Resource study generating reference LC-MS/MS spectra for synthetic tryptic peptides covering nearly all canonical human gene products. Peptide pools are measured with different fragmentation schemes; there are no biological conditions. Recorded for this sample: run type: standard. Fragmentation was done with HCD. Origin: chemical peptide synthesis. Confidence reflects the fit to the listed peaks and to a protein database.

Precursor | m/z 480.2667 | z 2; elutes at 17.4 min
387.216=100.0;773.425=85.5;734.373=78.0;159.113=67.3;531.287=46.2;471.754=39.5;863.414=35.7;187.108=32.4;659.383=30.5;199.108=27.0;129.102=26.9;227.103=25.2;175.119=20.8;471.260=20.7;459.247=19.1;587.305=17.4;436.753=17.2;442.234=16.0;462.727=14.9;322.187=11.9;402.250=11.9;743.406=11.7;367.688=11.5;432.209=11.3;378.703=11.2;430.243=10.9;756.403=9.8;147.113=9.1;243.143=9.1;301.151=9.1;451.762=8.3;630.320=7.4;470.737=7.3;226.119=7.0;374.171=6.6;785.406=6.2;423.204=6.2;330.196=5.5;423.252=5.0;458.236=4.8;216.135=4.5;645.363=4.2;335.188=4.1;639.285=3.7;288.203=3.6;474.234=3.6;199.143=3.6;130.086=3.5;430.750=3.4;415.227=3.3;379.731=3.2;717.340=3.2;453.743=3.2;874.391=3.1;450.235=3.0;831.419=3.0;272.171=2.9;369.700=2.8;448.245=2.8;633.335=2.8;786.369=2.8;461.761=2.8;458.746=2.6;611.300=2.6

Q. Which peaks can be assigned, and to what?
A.
- 175.119: y1 +R
- 288.203: y2 +I
- 402.250: y3 +N
- 531.287: y4 +E
- 659.383: y5 +K
- 330.196: y5++
- 773.425: y6 +N
- 387.216: y6++
- 436.753: y7++ +V
- 187.108: b2 +SV
- 301.151: b3 +N
- 756.403: y6-NH3
- 378.703: y6-NH3++
- 159.113: a2
- 471.260: p-H2O++
- 471.754: p-NH3++
- 243.143: NK internal

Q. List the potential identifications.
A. SVNKENIR
Reliability: high

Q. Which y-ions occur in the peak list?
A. y1, y2, y3, y4, y5, y6 and y7.